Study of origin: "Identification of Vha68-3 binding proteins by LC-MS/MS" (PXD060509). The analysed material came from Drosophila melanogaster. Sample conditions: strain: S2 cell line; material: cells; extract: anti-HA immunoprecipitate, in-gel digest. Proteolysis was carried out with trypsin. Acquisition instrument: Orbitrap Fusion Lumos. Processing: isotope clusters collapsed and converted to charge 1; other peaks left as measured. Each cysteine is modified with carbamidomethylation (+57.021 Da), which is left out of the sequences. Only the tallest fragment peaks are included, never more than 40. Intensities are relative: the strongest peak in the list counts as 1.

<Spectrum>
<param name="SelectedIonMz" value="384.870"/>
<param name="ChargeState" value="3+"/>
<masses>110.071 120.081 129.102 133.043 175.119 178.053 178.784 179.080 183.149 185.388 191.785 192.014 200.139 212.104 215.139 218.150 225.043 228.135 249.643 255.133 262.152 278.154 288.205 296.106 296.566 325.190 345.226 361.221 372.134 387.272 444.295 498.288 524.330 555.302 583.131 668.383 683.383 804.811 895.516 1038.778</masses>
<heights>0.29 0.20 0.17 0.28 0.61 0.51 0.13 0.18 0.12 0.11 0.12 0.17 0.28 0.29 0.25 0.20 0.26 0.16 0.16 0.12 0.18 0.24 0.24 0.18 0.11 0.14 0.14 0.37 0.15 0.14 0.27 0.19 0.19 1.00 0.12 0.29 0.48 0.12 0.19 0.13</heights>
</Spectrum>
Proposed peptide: CPNLIGHVSR
Reliability: 99%
Modifications: only the fixed ones | Explained intensity: 49% | Cleavages seen: 8 of 9 | Observed mass: 1151.588 Da | Order taken from the database: C1-P2
Fragment matches: imm(H) = 110.071, a1 = 133.043, y1 = 175.119, int(NL-CO) = 200.139, int(PN) = 212.104, int(NL) = 228.135, y4 2+ = 249.643, y2 = 262.152, y5 2+ = 278.154, int(PNL) = 325.190, y3 = 361.221, b3 = 372.134, y5 = 555.302, y6 = 668.383, y8 = 895.516